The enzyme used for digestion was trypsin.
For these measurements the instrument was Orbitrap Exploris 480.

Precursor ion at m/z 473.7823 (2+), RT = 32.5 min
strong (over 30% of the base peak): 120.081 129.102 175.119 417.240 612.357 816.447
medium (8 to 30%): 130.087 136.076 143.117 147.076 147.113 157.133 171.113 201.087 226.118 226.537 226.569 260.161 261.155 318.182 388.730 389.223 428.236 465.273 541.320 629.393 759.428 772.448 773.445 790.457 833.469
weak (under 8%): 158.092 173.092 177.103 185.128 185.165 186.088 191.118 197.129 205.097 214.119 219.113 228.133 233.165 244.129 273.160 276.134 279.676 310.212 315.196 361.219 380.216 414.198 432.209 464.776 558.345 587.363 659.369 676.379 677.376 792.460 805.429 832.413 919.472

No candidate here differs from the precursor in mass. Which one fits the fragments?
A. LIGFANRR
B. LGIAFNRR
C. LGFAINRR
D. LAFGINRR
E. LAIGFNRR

(C)

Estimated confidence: 0.99
Fragment matches:
120.081	immonium F
175.119	y1+
816.447	y7-NH3+
417.240	y7++
612.357	y5-NH3+
541.320	y4-NH3+
388.730	y6++
171.113	b2+
157.133	internal AI-CO
759.428	y6-NH3+
318.182	b3+
428.236	y3-NH3+
389.223	b4+
833.469	y7+
465.273	precursor-NH3++
143.117	a2+
629.393	y5+
772.448	b7+
315.196	y5++
158.092	y1-NH3+
464.776	precursor-H2O++
191.118	internal FA-CO
185.128	internal AI
276.134	internal GFA
219.113	internal FA
177.103	internal GF-CO
205.097	internal GF
558.345	y4+
228.133	internal IN
380.216	y6-NH3++
279.676	y4++